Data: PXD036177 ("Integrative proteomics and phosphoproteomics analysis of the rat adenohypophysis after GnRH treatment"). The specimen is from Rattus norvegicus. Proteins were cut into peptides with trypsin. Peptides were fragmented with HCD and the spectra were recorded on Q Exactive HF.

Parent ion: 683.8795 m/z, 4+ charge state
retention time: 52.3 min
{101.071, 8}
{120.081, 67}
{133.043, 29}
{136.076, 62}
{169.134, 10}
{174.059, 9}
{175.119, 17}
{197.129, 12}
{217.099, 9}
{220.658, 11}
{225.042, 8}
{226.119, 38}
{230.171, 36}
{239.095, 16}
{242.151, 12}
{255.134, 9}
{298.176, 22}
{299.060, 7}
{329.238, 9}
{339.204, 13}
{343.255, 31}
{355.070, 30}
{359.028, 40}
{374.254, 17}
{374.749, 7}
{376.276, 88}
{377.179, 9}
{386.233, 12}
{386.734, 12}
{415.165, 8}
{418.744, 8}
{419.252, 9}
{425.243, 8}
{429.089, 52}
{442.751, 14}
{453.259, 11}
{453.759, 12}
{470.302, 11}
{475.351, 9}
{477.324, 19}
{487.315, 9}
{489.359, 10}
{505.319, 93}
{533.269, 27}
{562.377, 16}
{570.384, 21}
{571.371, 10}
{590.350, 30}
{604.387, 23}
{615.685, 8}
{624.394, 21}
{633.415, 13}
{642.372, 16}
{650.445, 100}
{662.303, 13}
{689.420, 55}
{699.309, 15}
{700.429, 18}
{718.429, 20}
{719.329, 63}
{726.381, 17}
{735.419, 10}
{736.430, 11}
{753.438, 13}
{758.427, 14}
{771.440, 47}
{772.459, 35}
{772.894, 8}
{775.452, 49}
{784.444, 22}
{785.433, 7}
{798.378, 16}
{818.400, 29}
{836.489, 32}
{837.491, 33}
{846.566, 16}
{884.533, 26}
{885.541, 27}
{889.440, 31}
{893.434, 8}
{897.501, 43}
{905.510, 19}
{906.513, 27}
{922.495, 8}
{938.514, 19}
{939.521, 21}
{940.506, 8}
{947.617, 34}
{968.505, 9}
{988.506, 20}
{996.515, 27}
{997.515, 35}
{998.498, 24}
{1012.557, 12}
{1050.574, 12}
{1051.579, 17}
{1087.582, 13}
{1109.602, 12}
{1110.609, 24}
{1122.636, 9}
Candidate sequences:
#1 [TMT6plex]-LPPLPVTPGMEGAGVVVAVGEGVSDR, very strong, 99%
Modified residues: a TMT 6/10/11-plex tag on the N-terminus | Molecular formula: C118[13C]4H203N30[15N]O37S | Calculated monoisotopic mass: 2731.4781 Da | Precursor mass error: +3.9 ppm | Share of listed intensity explained: 19% | Bonds covered: 12 of 25 | Protein: Synaptic vesicle membrane protein VAT-1 homolog (Vat1, Q3MIE4)
Annotation: 175.12 is y1; 230.17 is whole tag; 343.26 is b1; 377.18 is y3; 533.27 is y5; 650.45 is b4; 719.33 is y7; 818.40 is y8; 846.57 is b6; 889.44 is y9; 947.62 is b7; 988.51 is y10; 1087.58 is y11
Likely co-fragmented peptide: [TMT6plex]-VFNVFC[Carbamidomethyl]LYGNVEK[TMT6plex] (3+), giving 376.28 is y1; 505.32 is y2; 590.35 is b3; 604.39 is y3; 689.42 is b4; 718.43 is y4; 775.45 is y5; 836.49 is b5; 938.51 is y6; 996.52 is b6; 1109.60 is b7